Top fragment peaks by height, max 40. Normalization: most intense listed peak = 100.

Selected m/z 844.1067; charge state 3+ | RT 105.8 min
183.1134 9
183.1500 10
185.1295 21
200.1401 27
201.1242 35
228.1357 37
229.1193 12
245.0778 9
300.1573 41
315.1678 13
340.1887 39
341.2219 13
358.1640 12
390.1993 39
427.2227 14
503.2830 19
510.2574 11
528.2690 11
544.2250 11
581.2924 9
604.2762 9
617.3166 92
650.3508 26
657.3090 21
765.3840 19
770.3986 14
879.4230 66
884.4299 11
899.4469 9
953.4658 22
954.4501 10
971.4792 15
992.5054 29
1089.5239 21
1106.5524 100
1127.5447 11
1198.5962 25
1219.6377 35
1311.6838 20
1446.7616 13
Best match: IADIDELNSLNLININDFINEK [high, 99%]
Mods: none; Formula: C111H180N28O39; Bond coverage: 17 of 21; Observed mass: 2529.298 Da; Residues the ladder does not order: I1-A2, I4-D5, N20-K22
Peaks accounted for: y3 at 390.1993, y4 at 503.2830, y5 at 650.3508, y6 at 765.3840, y7 at 879.4230, y8 at 992.5054, y9 at 1106.5524, y10 at 1219.6377, y12 at 1446.7616, b2 at 185.1295, b3 at 300.1573, b5 at 528.2690, b6 at 657.3090, b7 at 770.3986, b8 at 884.4299, b9 at 971.4792, b11 at 1198.5962, b12 at 1311.6838, y9-NH3 at 1089.5239, b5-H2O at 510.2574, b9-H2O at 953.4658, b9-NH3 at 954.4501, internal SL-H2O at 183.1134, internal LN-CO at 200.1401, internal SL at 201.1242, internal LN at 228.1357, internal DI at 229.1193, internal DE at 245.0778, internal LNS at 315.1678, internal LNL at 341.2219, internal IDE at 358.1640

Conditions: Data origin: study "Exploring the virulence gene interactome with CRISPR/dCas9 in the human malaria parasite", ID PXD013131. The sample derives from Plasmodium falciparum 3D7. The study identifies proteins associated with var virulence gene regulatory elements in Plasmodium falciparum by targeting a tagged, catalytically inactive Cas9 to var promoters or introns, cross-linking, and immunoprecipitating chromatin for label-free proteomics. A non-targeted dCas9 strain served as background control, with replicate immunoprecipitations per strain. The sample: strain: 3D7. The enzyme used for digestion was trypsin. Spectra from Q Exactive HF-X, fragmentation method HCD.